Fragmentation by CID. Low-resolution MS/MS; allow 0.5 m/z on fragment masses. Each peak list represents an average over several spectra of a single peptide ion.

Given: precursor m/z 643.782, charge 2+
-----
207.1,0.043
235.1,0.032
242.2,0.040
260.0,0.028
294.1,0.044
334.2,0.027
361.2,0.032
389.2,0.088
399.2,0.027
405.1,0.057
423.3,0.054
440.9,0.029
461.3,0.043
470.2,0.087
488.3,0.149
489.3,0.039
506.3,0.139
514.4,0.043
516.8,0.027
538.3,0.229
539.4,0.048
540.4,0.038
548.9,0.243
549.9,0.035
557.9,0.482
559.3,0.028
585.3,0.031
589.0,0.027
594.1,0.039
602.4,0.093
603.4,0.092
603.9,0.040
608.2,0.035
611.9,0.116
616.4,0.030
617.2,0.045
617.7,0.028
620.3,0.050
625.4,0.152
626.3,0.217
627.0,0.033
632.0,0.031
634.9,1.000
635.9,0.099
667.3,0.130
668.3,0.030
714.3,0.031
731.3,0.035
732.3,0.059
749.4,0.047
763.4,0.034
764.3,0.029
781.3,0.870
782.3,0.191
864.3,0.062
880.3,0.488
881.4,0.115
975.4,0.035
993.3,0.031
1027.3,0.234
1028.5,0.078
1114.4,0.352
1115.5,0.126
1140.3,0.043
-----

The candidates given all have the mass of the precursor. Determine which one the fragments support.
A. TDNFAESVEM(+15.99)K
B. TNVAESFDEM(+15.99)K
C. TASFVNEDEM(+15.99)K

Answer: C (TASFVNEDEM(+15.99)K).

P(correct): 99%
Peak identities: prec-H2O++ = 634.9, y(6)+ = 781.3, y(7)+ = 880.3, y(9)++ = 557.9, y(9)+ = 1114.4, y(9)-H2O++ = 548.9, y(8)+ = 1027.3, y(4)+ = 538.3, y(6)+ isotope = 782.3, b(5)-H2O+ = 488.3, b(5)+ = 506.3, y(5)+ = 667.3, y(9)+ isotope = 1115.5, y(7)+ isotope = 881.4, b(6)-H2O+ = 602.4, b(4)-H2O+ = 389.2, y(8)+ isotope = 1028.5, b(8)+ = 864.3, b(7)-NH3+ = 732.3, y(3)-H2O+ = 405.1, y(3)+ = 423.3, b(6)+ = 620.3, y(4)+ isotope = 539.4, b(7)+ = 749.4, y(2)+ = 294.1, b(10)+ = 1140.3, b(3)-H2O+ = 242.2, b(5)-H2O+ isotope = 489.3, b(9)-H2O+ = 975.4, b(7)-H2O+ = 731.3, y(6)-H2O+ = 763.4, b(9)+ = 993.3, y(5)+ isotope = 668.3, b(3)+ = 260.0, y(5)++ = 334.2